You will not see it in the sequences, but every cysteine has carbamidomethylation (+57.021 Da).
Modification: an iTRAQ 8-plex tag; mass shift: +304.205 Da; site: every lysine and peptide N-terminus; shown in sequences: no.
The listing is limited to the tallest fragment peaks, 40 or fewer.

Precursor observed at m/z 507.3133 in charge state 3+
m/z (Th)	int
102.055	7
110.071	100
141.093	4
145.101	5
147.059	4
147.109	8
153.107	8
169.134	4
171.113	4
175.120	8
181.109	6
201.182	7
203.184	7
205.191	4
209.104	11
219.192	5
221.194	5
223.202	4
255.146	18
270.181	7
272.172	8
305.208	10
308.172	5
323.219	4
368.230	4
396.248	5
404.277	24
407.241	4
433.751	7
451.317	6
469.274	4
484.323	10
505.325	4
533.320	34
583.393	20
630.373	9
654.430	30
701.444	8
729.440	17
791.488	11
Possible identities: {"VEPVHAVVLPR": "99%"}
PTMs: only the fixed ones
Molecular formula: C63[13C]7H118N19[15N]O17
Calculated mass: 1518.9189 Da
Bond coverage: 9 of 10
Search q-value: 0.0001
Protein match: Zinc finger CCCH-type with G patch domain-containing protein (ZGPAT, A0A452G6D3)
Organism: Capra hircus
Observed mass: 1518.918 Da
Interpreted peaks:
102.055	immonium E
110.071	immonium H
171.113	int(AV)
175.120	y1
181.109	int(HA-CO)
209.104	int(HA)
255.146	y2-NH3
270.181	int(AVV)
272.172	y2
308.172	int(VHA)
368.230	y3-NH3
396.248	y7++
404.277	b1
407.241	int(VHAV)
433.751	b5++
469.274	b6++
484.323	y4
505.325	a2
533.320	b2
583.393	y5
630.373	b3
654.430	y6
701.444	a4
729.440	b4
791.488	y7

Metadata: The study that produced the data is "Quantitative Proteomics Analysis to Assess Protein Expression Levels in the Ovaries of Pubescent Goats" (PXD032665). The material is from Capra hircus. Sample conditions: strain: Anhui white goat; material: ovary; itraq mix: prepubertal and pubertal ovaries. Digestion: trypsin. Note that the instrument was Q Exactive HF.